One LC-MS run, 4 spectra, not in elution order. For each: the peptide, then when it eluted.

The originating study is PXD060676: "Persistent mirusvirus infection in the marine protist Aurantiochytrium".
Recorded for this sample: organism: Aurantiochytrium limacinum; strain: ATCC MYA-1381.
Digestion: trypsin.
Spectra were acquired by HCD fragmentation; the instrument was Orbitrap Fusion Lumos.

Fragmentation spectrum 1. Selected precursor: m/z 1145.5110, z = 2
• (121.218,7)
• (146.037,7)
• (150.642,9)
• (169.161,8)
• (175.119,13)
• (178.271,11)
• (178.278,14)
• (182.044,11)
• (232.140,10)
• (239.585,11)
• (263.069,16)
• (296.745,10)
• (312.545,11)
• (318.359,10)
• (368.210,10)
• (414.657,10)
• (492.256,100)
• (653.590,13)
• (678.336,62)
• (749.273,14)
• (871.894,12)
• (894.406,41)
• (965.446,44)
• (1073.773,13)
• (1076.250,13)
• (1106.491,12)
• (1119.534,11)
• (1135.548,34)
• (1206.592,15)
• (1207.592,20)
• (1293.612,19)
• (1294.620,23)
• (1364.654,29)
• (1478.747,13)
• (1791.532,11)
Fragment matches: 175.119 (y1); 232.140 (y2); 263.069 (b2); 492.256 (y4); 678.336 (y5); 749.273 (b7-CH4SO); 894.406 (y7); 965.446 (y8); 1135.548 (y10); 1206.592 (y11); 1207.592 (y11 isotope); 1293.612 (y12); 1294.620 (y12 isotope); 1364.654 (y13)
Likeliest peptide: DM(ox)ANDSYLASAGIASEWPYGR
Chance of being right: 99%
RT: 70.4 min

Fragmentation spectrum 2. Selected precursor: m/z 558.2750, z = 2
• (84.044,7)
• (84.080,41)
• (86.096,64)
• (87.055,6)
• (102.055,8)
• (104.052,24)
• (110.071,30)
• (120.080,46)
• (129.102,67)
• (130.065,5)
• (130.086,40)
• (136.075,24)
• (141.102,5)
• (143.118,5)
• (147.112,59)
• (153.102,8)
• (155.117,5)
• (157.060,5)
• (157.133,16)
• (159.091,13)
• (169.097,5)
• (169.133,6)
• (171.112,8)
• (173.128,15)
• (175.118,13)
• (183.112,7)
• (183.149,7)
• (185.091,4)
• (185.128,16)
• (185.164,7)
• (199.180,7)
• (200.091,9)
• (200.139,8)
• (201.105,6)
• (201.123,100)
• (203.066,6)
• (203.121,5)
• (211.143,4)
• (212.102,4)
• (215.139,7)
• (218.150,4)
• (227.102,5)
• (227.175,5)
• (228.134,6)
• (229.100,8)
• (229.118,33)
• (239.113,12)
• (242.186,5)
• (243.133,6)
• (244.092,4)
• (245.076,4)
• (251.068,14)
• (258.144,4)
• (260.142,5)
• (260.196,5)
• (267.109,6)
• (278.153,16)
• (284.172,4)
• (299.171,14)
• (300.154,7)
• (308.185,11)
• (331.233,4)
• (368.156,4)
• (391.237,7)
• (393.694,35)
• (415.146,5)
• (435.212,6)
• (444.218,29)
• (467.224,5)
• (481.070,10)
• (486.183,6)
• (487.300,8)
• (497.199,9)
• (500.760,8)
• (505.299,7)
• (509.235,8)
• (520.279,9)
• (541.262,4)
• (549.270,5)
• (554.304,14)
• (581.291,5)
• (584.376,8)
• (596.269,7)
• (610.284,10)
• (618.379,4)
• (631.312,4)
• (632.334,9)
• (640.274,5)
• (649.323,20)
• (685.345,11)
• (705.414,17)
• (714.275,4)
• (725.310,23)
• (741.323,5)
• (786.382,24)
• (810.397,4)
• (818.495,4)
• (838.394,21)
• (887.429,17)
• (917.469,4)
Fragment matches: 84.044 (imm(E-H2O)); 84.080 (imm(K-NH3)); 86.096 (imm(L/I)); 102.055 (imm(E)); 104.052 (imm(M)); 110.071 (imm(H)); 129.102 (y1-H2O); 130.086 (y1-NH3); 147.112 (y1); 201.123 (a2); 215.139 (LT internal); 229.118 (b2); 239.113 (TH internal); 243.133 (EL internal); 260.142 (y2-H2O); 267.109 (HE internal); 278.153 (y2); 368.156 (THE internal); 391.237 (y3); 393.694 (y6^2); 435.212 (y7-H2O^2); 444.218 (y7^2); 467.224 (b4); 497.199 (THEE internal); 500.760 (y8^2); 509.235 (HEEL internal); 520.279 (y4); 549.270 (precursor-H2O^2); 596.269 (b5); 631.312 (y5-H2O); 649.323 (y5); 725.310 (b6); 786.382 (y6); 810.397 (a7); 838.394 (b7); 887.429 (y7)
Likeliest peptide: DLTHEELMK
Chance of being right: 99%
RT: 55.2 min

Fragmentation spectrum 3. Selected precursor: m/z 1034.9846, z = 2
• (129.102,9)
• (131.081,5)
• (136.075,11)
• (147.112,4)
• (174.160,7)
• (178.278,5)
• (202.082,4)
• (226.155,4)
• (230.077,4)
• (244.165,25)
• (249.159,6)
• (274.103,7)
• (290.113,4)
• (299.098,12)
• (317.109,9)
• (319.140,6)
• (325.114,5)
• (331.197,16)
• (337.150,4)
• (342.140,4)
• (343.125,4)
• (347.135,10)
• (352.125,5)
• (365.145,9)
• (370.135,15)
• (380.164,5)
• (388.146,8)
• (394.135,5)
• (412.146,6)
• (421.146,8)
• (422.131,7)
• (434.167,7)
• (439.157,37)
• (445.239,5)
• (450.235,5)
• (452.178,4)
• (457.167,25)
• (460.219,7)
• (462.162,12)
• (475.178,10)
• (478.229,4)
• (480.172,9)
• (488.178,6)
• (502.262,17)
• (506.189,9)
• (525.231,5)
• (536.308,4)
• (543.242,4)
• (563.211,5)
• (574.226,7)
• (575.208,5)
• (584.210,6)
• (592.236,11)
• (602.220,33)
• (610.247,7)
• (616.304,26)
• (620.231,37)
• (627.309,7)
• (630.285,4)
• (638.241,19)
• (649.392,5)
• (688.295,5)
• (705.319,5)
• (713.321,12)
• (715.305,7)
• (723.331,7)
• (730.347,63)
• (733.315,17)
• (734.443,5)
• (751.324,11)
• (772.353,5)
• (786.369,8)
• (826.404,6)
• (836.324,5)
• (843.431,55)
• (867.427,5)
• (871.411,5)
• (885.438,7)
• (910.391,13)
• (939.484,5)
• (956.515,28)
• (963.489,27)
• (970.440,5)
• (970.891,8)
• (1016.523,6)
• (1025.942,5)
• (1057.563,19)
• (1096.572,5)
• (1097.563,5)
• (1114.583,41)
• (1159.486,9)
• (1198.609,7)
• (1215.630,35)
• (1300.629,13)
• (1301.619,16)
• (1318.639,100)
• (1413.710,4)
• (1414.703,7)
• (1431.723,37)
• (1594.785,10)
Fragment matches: 129.102 (y1-H2O); 131.081 (a2); 136.075 (imm(Y)); 147.112 (y1); 202.082 (NS internal); 226.155 (y2-H2O); 230.077 (DGG internal); 244.165 (y2); 274.103 (b3); 317.109 (DGGS internal); 331.197 (y3); 365.145 (GGSY internal); 370.135 (b5-H2O); 380.164 (YIC internal); 388.146 (b5); 445.239 (y4); 457.167 (b6-H2O); 475.178 (b6); 502.262 (y5); 610.247 (a7); 616.304 (y6); 620.231 (b7-H2O); 638.241 (b7); 713.321 (y7-NH3); 723.331 (a8); 730.347 (y7); 733.315 (b8-H2O); 751.324 (b8); 826.404 (y8-NH3); 836.324 (b9-H2O); 843.431 (y8); 939.484 (y9-NH3); 956.515 (y9); 1057.563 (y10); 1096.572 (y11-H2O); 1097.563 (y11-NH3); 1114.583 (y11); 1198.609 (y12-NH3); 1215.630 (y12); 1300.629 (y13-H2O); 1301.619 (y13-NH3); 1318.639 (y13); 1413.710 (y14-H2O); 1414.703 (y14-NH3); 1431.723 (y14); 1594.785 (y15)
Likeliest peptide: SADGGSYICTGTLLNNGNSPK
Chance of being right: 99%
RT: 54.8 min

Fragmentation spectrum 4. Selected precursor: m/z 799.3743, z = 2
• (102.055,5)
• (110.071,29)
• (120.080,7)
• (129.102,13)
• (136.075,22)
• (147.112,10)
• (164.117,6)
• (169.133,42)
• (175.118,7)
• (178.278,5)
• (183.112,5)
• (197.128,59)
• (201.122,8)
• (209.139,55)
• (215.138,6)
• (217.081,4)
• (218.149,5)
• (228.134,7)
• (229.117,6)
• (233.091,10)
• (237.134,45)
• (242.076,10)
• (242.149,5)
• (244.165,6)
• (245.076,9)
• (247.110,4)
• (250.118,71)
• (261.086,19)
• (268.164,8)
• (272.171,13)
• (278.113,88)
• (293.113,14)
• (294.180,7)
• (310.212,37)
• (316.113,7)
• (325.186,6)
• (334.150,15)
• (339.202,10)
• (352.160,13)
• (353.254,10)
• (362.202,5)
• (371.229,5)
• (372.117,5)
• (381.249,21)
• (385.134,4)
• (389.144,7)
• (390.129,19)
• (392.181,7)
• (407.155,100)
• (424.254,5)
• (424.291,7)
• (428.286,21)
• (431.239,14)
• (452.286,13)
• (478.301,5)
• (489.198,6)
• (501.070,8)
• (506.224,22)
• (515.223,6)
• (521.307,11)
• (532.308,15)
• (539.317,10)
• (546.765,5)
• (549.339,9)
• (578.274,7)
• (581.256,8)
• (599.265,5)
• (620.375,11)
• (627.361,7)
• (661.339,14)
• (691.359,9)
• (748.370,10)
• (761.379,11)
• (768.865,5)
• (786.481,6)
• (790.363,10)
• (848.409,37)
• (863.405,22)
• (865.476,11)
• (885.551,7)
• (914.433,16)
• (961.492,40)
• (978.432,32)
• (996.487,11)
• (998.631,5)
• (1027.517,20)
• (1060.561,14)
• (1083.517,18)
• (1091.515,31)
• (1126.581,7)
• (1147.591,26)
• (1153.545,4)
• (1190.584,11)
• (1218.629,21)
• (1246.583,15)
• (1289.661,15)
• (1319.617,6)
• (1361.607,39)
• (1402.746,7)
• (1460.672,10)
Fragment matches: 110.071 (imm(H)); 120.080 (imm(F)); 136.075 (imm(Y)); 175.118 (y1); 209.139 (a2); 237.134 (b2); 334.150 (b3-H2O); 352.160 (b3); 515.223 (b4); 661.339 (y6); 748.370 (y7); 790.363 (precursor-H2O^2); 996.487 (y9); 1083.517 (y10); 1246.583 (y11); 1361.607 (y12); 1460.672 (y13)
Likeliest peptide: HVDYSFTSPFGQGR
Chance of being right: 99%
RT: 54.9 min